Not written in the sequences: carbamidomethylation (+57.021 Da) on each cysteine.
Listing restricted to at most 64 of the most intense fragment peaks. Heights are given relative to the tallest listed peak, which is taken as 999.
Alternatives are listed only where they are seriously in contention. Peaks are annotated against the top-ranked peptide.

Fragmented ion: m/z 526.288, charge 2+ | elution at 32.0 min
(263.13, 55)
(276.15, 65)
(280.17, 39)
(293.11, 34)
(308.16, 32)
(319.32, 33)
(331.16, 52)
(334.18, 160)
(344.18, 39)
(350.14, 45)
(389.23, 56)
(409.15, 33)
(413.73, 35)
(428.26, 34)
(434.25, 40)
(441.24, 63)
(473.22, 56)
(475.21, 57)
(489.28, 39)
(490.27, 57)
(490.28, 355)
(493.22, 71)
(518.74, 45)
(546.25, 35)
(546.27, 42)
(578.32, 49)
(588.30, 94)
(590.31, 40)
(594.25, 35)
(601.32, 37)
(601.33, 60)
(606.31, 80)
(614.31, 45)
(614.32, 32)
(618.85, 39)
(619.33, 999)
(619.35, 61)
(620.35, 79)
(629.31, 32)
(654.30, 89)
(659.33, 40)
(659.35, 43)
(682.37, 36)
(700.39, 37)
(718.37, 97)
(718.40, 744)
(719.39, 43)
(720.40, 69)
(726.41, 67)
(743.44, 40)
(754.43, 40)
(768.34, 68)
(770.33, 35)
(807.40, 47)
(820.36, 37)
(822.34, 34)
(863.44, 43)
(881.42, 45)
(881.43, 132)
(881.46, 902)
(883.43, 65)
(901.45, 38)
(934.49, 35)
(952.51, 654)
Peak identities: 490.28 (y4) | 619.33 (y5) | 718.40 (y6) | 881.46 (y7) | 441.24 (y7++) | 952.51 (y8) | 334.18 (b3) | 601.32 (y5-H2O) | 700.39 (y6-H2O) | 863.44 (y7-H2O) | 934.49 (y8-H2O) | 344.18 (ETL internal)
Best hit: VAYVETLEK (99%)
Mods: none; Molecular formula: C48H78N10O16; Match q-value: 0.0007; Protein match: LL-diaminopimelate aminotransferase (NEF87_000606, A0ABY6HLD2); Protein's organism: Candidatus Lokiarchaeum; Residues whose order the peaks leave open: T6-K9

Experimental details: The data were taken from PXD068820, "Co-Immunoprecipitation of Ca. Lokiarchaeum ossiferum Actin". The sample under study is from Candidatus Lokiarchaeum ossiferum. Sample conditions: material: formaldehyde-crosslinked cell lysate; treatment: anti-Lokiactin antibody pull-down; extract: immunoprecipitation, on-bead digest. The peptides come from proteins digested with trypsin. Acquisition was done on timsTOF HT.